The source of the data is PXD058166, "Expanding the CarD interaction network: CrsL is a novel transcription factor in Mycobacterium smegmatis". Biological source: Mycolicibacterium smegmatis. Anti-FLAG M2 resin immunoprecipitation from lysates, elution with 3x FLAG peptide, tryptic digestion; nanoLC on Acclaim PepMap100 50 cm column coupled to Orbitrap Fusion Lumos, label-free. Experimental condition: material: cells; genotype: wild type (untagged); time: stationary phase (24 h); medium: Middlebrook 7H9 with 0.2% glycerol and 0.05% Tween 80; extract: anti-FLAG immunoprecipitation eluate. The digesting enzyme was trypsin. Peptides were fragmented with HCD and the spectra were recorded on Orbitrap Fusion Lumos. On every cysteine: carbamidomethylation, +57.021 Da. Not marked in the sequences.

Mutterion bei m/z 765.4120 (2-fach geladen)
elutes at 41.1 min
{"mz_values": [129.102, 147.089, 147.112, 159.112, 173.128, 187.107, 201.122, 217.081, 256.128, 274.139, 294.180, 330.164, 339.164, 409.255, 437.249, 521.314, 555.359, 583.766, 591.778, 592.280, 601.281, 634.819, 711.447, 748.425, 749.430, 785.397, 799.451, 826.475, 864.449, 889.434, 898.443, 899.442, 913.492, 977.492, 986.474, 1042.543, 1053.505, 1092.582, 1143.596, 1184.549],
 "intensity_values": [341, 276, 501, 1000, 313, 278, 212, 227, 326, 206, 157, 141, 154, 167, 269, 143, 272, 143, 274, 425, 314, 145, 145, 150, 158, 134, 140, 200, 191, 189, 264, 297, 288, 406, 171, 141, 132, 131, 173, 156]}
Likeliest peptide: SSVITTDDGVPLAVR
Confidence: 90%
Not ruled out: none in contention
Formula: C65H112N18O24
Precursor mass error: -0.2 ppm
Explained intensity: 15%
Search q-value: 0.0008
Precursor neutral mass: 1528.809 Da
Identified fragments: {"b3-H2O": 256.128, "b3": 274.139, "y5": 555.359, "y7": 711.447, "y8": 826.475, "y10": 1042.543, "y11": 1143.596}